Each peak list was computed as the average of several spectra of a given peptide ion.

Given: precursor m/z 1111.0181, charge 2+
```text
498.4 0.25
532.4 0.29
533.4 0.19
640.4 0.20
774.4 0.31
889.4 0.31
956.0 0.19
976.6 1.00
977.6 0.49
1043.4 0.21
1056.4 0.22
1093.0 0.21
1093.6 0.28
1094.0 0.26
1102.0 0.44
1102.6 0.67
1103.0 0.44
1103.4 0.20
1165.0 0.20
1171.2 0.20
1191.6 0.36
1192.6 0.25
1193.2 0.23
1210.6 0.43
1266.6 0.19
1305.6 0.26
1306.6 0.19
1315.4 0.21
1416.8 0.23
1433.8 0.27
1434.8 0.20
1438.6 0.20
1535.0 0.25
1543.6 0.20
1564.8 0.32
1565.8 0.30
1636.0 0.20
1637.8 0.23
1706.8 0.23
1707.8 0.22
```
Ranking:
1. QSAEVAAMQDTISDLEDELR - 90%
Mods: none; Calculated mass: 2220.0216 Da; Share of listed intensity explained: 51%; Bonds covered: 9 of 19; Order not shown by the fragments: Q1-V5, D10-I12, L15-E16, D17-R20
Peak assignments:
976.6,y8
977.6,y8 M+1
1102.0,parent-H2O^2
1564.8,y13
889.4,y7
774.4,y6
1565.8,y13 M+1
532.4,y4
1433.8,y12
1305.6,y11
498.4,b5-NH3
1706.8,y15
1416.8,y12-NH3
1707.8,y15 M+1
1636.0,y14
1543.6,b15-NH3
640.4,b7-NH3
1434.8,y12 M+1
1306.6,y11 M+1

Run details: Species sampled: Danio rerio. Fragmentation by CID. Low-resolution MS/MS; allow 0.5 m/z on fragment masses.